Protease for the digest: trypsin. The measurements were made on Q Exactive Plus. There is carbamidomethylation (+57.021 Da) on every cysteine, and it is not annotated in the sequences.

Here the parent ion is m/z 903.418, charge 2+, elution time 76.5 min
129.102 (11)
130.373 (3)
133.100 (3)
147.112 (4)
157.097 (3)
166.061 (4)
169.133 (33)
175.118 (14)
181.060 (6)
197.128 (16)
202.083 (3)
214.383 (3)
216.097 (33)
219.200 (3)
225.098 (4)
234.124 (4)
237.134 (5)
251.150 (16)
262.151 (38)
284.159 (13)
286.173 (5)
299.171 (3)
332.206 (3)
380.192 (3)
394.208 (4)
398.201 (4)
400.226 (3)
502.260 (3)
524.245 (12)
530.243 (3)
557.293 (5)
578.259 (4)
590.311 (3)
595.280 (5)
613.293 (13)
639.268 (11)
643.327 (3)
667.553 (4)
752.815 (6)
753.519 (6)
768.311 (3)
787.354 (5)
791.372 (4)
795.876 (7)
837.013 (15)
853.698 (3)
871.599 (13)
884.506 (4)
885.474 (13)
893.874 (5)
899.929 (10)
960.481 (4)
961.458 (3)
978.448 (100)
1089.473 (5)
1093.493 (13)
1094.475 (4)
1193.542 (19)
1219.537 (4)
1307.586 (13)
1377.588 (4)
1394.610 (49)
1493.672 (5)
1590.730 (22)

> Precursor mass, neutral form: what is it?
Multiplying (m/z − 1.00728) by 2 gives a neutral mass of 1804.821 Da.

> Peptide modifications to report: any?
No, none to report.

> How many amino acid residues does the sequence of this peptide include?
Length: 16 residues.

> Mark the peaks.
int. PV-CO 169.133
y1 175.118
int. PV 197.128
int. SN 202.083
b2 216.097
y2 262.151
int. PVS 284.159
b4-H2O 394.208
int. PVSN 398.201
y4 524.245
b6-H2O 595.280
b6 613.293
y5 639.268
y6 768.311
y14-NH3^2+ 787.354
y14^2+ 795.876
y8 978.448
y9-NH3 1089.473
y10 1193.542
y11 1307.586
y12-NH3 1377.588
y12 1394.610
y13 1493.672
y14 1590.730

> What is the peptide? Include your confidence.
SQPVSNSQPLEDFDSR
Estimated confidence: very high, 99%

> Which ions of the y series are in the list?
y1, y2, y4, y5, y6, y8, y10, y11, y12, y13 and y14.